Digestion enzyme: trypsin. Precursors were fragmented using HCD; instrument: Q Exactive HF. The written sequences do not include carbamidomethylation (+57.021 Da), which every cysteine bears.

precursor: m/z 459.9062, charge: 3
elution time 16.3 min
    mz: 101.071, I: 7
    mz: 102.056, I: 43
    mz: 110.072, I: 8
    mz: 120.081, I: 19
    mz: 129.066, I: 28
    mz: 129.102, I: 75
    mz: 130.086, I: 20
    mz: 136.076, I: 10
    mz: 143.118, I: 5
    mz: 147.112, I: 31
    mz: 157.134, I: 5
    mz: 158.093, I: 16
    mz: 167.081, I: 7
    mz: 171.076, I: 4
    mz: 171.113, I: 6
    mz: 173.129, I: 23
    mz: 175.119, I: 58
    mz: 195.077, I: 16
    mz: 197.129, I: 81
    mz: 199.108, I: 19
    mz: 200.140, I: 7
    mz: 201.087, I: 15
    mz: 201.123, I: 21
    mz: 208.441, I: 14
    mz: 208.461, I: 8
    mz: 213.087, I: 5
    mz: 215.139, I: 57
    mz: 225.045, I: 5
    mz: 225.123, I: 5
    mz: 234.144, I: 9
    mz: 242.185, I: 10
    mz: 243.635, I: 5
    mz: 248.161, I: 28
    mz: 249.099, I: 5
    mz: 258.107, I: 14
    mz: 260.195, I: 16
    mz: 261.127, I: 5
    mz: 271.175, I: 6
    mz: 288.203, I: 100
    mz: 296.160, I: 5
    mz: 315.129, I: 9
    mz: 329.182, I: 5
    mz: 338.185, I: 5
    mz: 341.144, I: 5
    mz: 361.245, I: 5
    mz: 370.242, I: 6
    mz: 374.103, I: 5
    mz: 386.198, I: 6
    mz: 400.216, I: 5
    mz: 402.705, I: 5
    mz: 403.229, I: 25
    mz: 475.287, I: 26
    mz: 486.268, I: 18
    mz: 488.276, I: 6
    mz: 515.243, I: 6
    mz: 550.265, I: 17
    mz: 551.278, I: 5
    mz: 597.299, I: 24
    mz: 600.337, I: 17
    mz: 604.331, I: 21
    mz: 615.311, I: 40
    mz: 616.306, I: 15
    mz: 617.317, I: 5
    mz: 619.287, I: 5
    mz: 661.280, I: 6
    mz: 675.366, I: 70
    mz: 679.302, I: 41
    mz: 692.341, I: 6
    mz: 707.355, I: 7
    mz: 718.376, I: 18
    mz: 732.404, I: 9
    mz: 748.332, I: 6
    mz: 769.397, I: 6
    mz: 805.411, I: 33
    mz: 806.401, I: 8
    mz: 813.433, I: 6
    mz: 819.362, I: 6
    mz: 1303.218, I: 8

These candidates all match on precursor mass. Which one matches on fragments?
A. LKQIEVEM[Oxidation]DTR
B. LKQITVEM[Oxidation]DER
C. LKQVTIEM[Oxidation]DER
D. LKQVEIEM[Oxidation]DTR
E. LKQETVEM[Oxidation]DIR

Best fit: E
b and y ions matched: 3 for A, 3 for B, 3 for C, 3 for D and 8 for E.

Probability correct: 0.98
What each peak is:
- 101.071: imm(Q)
- 102.056: imm(E)
- 158.093: y_1-NH3
- 175.119: y_1
- 242.185: b_2
- 271.175: y_2-NH3
- 288.203: y_2
- 370.242: b_3
- 386.198: y_3-NH3
- 403.229: y_3
- 486.268: y_4-CH4SO
- 550.265: y_4
- 600.337: b_5
- 615.311: y_5-CH4SO
- 679.302: y_5